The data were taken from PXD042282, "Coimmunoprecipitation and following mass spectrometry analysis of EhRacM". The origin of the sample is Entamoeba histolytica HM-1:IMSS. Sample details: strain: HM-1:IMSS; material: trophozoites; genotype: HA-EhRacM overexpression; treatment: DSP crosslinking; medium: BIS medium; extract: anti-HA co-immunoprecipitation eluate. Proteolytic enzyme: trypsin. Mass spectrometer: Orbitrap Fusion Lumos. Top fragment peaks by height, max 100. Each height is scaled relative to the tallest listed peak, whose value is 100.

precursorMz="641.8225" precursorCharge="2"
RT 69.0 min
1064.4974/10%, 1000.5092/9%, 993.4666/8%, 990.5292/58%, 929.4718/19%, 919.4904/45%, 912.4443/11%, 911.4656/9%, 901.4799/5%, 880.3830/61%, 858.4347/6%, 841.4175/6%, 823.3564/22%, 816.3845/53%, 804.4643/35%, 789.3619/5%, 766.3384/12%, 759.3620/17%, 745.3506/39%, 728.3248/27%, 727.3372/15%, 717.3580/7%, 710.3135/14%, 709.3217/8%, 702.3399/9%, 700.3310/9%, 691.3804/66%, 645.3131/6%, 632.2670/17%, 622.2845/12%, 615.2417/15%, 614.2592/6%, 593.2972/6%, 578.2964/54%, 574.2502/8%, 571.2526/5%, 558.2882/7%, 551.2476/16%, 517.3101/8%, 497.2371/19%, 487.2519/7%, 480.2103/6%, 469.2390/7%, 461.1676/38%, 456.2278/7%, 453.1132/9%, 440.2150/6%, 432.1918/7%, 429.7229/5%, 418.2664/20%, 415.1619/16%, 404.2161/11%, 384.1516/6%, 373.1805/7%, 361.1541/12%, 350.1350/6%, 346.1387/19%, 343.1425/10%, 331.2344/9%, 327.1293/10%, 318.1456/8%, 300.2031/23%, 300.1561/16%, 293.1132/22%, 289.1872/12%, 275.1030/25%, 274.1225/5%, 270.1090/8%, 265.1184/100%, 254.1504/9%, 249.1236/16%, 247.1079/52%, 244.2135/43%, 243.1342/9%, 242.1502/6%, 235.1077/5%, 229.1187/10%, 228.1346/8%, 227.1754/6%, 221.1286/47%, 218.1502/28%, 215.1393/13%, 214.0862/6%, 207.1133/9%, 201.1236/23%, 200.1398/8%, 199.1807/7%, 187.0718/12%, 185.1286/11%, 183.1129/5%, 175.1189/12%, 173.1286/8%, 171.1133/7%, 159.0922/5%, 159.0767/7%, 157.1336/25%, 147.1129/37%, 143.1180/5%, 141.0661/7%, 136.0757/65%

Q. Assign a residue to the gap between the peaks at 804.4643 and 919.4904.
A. The distance between the peaks is 115.0261, which fits the residue mass of aspartate (D), 115.0269.

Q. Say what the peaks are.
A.
immonium Y 136.0757
y1 147.1129
y2-H2O 200.1398
y2-NH3 201.1236
y2 218.1502
a2 265.1184
b2-H2O 275.1030
b2 293.1132
ADL internal 300.1561
y3 331.2344
LC(cam)S-H2O internal 343.1425
b3-H2O 346.1387
YAD internal 350.1350
LC(cam)S internal 361.1541
y4 418.2664
C(cam)SIA internal 432.1918
b4-H2O 461.1676
y9-NH3++ 487.2519
b5-H2O 574.2502
y5 578.2964
y6 691.3804
y7 804.4643
y8-H2O 901.4799
y8 919.4904
y9 990.5292

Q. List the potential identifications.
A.
1. EYADLLC(cam)SIAK (99%)

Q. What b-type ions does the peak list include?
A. b2.

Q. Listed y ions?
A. y1, y2, y3, y4, y5, y6, y7, y8 and y9.

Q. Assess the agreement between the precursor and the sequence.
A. The m/z calculates to 641.8210, so the error is +2.3 ppm.

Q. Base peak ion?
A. The peak at m/z 265.1184 is assigned to a2, which represents the first 2 residues (EY), charge 1+, minus CO.